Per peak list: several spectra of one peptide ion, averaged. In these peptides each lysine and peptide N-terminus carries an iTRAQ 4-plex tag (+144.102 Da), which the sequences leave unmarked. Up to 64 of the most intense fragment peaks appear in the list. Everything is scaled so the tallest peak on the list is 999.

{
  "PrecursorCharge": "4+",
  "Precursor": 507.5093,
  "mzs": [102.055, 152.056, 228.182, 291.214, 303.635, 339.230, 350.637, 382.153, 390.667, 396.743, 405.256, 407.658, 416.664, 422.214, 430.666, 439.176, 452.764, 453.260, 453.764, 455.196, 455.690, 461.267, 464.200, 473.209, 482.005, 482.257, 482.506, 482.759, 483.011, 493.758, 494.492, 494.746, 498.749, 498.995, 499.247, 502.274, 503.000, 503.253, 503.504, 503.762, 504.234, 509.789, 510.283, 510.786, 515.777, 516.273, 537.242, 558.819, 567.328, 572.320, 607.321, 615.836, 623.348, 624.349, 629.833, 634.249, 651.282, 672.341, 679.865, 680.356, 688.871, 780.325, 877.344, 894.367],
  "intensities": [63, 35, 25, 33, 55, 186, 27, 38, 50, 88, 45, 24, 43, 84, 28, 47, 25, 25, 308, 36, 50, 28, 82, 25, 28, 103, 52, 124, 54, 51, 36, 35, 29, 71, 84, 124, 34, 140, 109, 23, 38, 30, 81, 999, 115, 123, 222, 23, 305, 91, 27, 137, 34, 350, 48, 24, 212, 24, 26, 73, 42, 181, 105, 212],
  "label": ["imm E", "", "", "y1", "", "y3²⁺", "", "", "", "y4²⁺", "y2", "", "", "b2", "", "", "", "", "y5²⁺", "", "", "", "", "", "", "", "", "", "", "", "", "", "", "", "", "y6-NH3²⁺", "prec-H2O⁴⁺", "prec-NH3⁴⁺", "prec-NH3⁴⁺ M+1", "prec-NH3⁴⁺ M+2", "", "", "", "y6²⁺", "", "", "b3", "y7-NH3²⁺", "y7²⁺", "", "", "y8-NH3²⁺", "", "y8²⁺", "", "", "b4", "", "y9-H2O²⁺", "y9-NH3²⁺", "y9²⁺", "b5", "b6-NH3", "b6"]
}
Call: YNDNENINNDKNK
Estimated confidence: 0.99
Explained intensity: 68%; Backbone bonds with an ion: 11 of 12

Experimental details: Organism(s): Plasmodium falciparum. The experiment used HCD for fragmentation.